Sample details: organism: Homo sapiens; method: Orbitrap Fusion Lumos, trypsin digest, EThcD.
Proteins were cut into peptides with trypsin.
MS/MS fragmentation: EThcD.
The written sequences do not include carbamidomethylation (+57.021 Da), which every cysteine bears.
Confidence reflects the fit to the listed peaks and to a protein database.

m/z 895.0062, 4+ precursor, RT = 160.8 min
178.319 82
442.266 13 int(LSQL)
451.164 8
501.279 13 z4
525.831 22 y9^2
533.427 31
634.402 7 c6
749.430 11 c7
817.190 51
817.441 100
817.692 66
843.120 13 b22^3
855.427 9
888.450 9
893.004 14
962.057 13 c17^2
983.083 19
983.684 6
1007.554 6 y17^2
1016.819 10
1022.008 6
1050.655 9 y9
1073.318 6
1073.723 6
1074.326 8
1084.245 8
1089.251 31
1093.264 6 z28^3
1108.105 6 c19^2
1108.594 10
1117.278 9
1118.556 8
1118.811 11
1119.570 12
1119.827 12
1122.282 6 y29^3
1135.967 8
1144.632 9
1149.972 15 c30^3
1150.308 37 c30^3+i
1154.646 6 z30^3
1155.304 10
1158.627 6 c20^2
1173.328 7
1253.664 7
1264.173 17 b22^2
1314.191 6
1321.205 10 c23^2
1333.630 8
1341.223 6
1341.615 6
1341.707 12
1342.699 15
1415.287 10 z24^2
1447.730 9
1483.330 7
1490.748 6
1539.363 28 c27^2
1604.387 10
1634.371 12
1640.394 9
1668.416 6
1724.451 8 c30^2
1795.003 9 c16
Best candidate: VIAVPHDKLSQLYVDVKEYTDLPPLLLEQIK
P(correct): 0.90
Modified residues: none; Calculated monoisotopic mass: 3575.9855 Da; Precursor error: +2.9 ppm; Share of listed intensity explained: 29%; Bonds covered: 14 of 30; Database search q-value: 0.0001; Observed mass: 3575.996 Da; Order taken from the database: V4-H6, K8-V14, D15-V16, E18-Y19, D21-L22, P24-L27, E28-I30